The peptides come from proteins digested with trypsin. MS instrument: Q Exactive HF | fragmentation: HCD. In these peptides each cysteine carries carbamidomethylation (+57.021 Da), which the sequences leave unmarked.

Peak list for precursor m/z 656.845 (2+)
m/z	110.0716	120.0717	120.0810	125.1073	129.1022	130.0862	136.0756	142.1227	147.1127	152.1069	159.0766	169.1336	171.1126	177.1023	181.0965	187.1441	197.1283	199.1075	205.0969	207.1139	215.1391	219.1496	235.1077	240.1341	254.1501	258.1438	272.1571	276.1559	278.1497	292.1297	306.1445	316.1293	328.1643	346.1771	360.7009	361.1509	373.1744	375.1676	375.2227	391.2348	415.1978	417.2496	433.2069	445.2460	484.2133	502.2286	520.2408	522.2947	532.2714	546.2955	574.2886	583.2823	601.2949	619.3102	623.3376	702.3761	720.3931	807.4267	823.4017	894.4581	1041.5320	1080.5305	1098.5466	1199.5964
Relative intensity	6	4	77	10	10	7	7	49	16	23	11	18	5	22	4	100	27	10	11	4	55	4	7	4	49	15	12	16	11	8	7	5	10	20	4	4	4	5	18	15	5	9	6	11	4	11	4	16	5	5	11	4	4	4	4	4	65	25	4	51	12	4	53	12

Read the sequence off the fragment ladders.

For the precursor at m/z 656.845 in charge state 2+, the neutral mass is 1311.675 Da.

y ions in order from the C-terminus, measured from water plus a proton (19.018):
y1 147.1127: +128.0949 = K
y2 276.1559: +129.0432 = E
y3 375.2227: +99.0668 = V
y4 522.2947: +147.0720 = F
y5 623.3376: +101.0429 = T
y6 720.3931: +97.0555 = P
y7 807.4267: +87.0336 = S
y8 894.4581: +87.0314 = S
y9 1041.5320: +147.0739 = F
y10 1098.5466: +57.0146 = G
y11 1199.5964: +101.0498 = T
Last y ion to whole peptide (MH+): 113.09 = L/I

For the b series, read from the N-terminus and start from a proton (1.007):
b2 215.1391: +214.1318 = tentatively L/I + T, order unknown
b3 272.1571: +57.0180 = G

LTGFSSPTFVEK, calculated mass 1311.671 Da, is the peptide that was matched. The masses do not tell L from I, so that choice is not read from the ladders.

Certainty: 0.99
Annotated peaks: imm(F) (120.0810), y1-H2O (129.1022), y1-NH3 (130.0862), y1 (147.1127), internal-TG (159.0766), internal-PT-CO (171.1126), internal-GF-CO (177.1023), internal-PT-H2O (181.0965), a2 (187.1441), b2-H2O (197.1283), internal-PT (199.1075), internal-GF (205.0969), internal-FS-CO (207.1139), b2 (215.1391), internal-FS (235.1077), b3-H2O (254.1501), y2-H2O (258.1438), b3 (272.1571), y2 (276.1559), internal-GFS (292.1297), internal-TGF (306.1445), internal-PTF-H2O (328.1643), internal-PTF (346.1771), y6²⁺ (360.7009), internal-SSPT (373.1744), y3 (375.2227), internal-SPTF (433.2069), internal-PTFV (445.2460), y4 (522.2947), internal-PTFVE (574.2886), y5 (623.3376), y6-H2O (702.3761), y6 (720.3931), y7 (807.4267), y8 (894.4581), y9 (1041.5320), y10-H2O (1080.5305), y10 (1098.5466), y11 (1199.5964)